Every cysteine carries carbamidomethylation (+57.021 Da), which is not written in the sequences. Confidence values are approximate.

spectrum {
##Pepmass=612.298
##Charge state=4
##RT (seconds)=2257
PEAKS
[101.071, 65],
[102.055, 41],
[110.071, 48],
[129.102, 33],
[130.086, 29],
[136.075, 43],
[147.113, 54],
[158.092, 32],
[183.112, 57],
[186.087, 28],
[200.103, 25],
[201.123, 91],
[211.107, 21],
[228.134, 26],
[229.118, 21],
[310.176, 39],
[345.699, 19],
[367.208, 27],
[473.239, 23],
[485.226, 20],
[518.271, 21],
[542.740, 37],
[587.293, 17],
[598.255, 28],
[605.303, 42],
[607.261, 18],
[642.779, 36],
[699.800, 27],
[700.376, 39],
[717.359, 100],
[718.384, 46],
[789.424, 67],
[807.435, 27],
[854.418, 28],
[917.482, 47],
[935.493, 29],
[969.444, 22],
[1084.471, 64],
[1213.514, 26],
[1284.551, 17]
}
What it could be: {"EVLGHSIAQLNAEN(deam)DHPFYYK": "high, 99%"}
Modified residues: deamidation on N14 | Calculated mass: 2445.1601 Da | Share of listed intensity explained: 89% | Protein's organism: Mus musculus | Order taken from the database: E1-V2, L3-A8, P17-F18
Fragment ions:
imm Q 101.071
a1 102.055
imm H 110.071
y1-H2O 129.102
y1-NH3 130.086
imm Y 136.075
y1 147.113
NA-CO internal 158.092
NA internal 186.087
AQ internal 200.103
a2 201.123
b2-H2O 211.107
LN internal 228.134
b2 229.118
y2 310.176
y3 473.239
y7++ 485.226
b5-H2O 518.271
y8++ 542.740
y9-H2O++ 598.255
b6-H2O 605.303
y9++ 607.261
y10++ 642.779
y11++ 699.800
y5 717.359
b7-H2O 718.384
b8-H2O 789.424
b8 807.435
y6 854.418
b9-H2O 917.482
b9 935.493
y7 969.444
y8 1084.471
y9 1213.514
y10 1284.551

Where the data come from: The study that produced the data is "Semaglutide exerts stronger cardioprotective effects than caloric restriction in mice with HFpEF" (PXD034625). The sample derives from Mus musculus. Proteolysis was carried out with trypsin. The data were collected using HCD fragmentation.